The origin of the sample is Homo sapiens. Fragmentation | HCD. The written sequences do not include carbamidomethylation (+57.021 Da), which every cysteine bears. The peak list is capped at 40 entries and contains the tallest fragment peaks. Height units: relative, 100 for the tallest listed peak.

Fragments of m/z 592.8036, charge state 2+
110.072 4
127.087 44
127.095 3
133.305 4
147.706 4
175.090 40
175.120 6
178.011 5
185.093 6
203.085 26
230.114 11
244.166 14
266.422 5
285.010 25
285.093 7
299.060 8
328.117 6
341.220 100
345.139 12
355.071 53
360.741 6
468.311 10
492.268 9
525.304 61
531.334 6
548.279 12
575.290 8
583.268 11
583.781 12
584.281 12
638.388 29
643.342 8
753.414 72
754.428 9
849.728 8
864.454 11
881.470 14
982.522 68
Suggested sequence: AMTQDLPSPPK [firm]
Molecular formula: C51H85N13O17S; Theoretical neutral mass: 1183.5907 Da; Precursor mass error: +1.6 ppm; Explained intensity: 64%; Bond coverage: 7 of 10; Protein's organism: Homo sapiens; Observed mass: 1183.593 Da; Order not fixed by the main ion series: A1-M2, P7-S8, P10-K11
Assigned peaks:
y3 341.220
y7 753.414
y9 982.522
y5 525.304
a2 175.090
y6 638.388
b2 203.085
y8 881.470
y2 244.166
internal TQD 345.139
y10-H2O^2+ 548.279
y8-NH3 864.454
internal TQ 230.114
internal PS 185.093